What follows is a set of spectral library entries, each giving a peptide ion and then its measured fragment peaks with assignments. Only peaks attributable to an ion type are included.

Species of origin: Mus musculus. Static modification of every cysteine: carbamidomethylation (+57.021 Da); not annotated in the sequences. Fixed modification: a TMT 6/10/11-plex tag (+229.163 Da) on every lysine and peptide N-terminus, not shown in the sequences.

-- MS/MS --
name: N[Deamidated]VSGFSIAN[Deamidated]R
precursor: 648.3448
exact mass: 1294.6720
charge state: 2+
# mass/charge  abundance  annotation
175.120  999  y1
120.081  623  imm(F)
345.198  560  b1
822.422  511  b6
230.171  506  whole tag
951.492  439  y9
735.390  320  b5
588.321  318  b4
804.411  229  b6-H2O
852.424  178  y8
707.395  158  a5
444.266  153  b2
1121.568  135  b9
158.093  134  y1-NH3
273.120  133  y2-NH3
531.299  131  b3
416.272  130  a2
344.157  110  y3-NH3
794.426  106  a6
765.389  75  y7
Posterior probability: 99%